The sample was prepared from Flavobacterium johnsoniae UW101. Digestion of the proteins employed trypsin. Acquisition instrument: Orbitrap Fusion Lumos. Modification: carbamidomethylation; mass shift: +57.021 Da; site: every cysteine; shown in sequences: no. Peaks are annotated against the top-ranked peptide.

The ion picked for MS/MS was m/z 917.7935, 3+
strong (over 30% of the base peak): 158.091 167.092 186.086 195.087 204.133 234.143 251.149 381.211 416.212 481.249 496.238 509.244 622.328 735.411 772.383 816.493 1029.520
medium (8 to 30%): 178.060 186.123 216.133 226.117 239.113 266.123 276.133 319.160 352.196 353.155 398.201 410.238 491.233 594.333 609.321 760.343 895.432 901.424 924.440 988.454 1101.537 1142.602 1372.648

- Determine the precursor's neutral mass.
  Take the m/z, subtract 1.00728, multiply what remains by 3, and you get 2750.359 Da.

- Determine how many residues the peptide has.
  It has 25 residues.

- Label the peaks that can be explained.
  m/z 234.143: y(2) +SK
m/z 381.211: y(3) +F
m/z 496.238: y(4) +D
m/z 609.321: y(5) +L
m/z 772.383: y(6) +Y
m/z 901.424: y(7) +E
m/z 1029.520: y(8) +K
m/z 1142.602: y(9) +I
m/z 1372.648: y(11) +DD
m/z 509.244: b(5)
m/z 622.328: b(6) +L
m/z 735.411: b(7) +I
m/z 216.133: y(2)-H2O
m/z 491.233: b(5)-H2O
m/z 481.249: a(5)
m/z 594.333: a(6)
m/z 352.196: internal-THL
m/z 353.155: internal-NTH

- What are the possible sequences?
  GVNTHLILDGSSGKDDIKEYLDFSK, near certain

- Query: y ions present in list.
  y2, y3, y4, y5, y6, y7, y8, y9 and y11.

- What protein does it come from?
  Peptidase S45, penicillin amidase (Fjoh_0502, A5FMN7), residues 453 to 477.

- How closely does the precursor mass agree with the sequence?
  Computed m/z 917.7994, giving -6.4 ppm error.